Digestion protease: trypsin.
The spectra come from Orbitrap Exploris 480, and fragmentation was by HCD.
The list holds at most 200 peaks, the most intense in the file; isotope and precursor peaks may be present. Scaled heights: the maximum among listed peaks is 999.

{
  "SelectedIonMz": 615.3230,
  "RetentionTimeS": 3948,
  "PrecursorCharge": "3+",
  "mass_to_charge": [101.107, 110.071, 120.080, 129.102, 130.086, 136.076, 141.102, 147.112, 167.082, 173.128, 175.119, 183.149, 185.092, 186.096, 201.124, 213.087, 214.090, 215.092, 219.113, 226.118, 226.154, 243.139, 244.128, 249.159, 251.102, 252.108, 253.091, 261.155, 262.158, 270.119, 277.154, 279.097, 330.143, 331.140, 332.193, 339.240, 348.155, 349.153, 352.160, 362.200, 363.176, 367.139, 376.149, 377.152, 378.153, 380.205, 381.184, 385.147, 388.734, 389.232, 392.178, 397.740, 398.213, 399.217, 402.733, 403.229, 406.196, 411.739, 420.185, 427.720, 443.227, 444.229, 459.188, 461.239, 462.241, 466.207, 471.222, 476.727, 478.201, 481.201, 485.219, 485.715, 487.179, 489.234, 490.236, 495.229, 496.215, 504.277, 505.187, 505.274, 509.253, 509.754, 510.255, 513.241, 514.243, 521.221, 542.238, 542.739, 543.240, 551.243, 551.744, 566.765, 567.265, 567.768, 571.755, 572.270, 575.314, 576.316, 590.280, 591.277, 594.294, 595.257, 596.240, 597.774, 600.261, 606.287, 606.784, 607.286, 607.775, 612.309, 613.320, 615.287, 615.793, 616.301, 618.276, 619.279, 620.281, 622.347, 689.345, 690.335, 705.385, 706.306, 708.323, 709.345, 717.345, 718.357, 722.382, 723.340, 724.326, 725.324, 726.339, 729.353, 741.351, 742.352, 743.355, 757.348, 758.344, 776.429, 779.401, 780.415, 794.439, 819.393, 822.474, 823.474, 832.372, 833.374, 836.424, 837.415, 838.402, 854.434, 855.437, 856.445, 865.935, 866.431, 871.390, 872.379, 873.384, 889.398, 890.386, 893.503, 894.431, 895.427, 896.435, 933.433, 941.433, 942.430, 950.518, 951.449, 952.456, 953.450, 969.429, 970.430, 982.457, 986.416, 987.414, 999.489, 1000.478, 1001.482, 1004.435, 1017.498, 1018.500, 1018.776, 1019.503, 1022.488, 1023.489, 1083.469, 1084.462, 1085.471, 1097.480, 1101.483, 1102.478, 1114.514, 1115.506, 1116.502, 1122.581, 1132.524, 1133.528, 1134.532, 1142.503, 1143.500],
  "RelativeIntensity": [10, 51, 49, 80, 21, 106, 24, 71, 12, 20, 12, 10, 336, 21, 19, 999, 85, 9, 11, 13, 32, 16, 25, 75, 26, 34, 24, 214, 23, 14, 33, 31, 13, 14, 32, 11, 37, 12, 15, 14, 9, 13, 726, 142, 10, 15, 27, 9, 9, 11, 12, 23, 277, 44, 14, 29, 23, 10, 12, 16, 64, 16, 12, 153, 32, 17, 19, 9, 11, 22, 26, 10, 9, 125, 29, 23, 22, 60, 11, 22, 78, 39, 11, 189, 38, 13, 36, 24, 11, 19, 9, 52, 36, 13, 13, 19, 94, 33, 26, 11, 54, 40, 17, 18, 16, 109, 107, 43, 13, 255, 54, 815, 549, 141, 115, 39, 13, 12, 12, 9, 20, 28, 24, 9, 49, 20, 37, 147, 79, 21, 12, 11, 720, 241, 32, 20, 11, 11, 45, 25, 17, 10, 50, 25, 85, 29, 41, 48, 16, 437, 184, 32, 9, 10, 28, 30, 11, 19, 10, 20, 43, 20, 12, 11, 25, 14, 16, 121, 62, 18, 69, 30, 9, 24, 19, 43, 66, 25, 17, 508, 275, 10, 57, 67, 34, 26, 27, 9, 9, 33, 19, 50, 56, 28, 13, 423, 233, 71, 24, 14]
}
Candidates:
  LPKPGETVAGN(deam)GFATAAGGK - 0.90
PTMs: deamidation on N11 | Precursor error: -0.2 ppm | Intensity explained: 11% | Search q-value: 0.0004 | Measured neutral mass: 1842.947 Da | Stretches of unproven order: P2-K3, P4-E6
Marked peaks:
y1	147.11
y3	261.16
y4	332.19
y5	403.23
y6	504.28
y7	575.31
y8	722.38
y9	779.40
y10	894.43
y11	951.45
y12	1022.49
y19^2+	865.94
b3	339.24
b6	622.35
b7^2+	362.20
b8	822.47
b8^2+	411.74
b9	893.50
b10	950.52
b12	1122.58
y1-H2O	129.10
y1-NH3	130.09
y3-NH3	244.13
y11-H2O	933.43
b7-H2O	705.39
b8-H2O^2+	402.73
a2	183.15
immonium K	101.11
immonium F	120.08
y3 isotope	262.16
y7 isotope	576.32
b8 isotope	823.47
y19^2+ isotope	866.43
y10 isotope	895.43
y10 2nd isotope	896.44
y11 isotope	952.46
y12 isotope	1023.49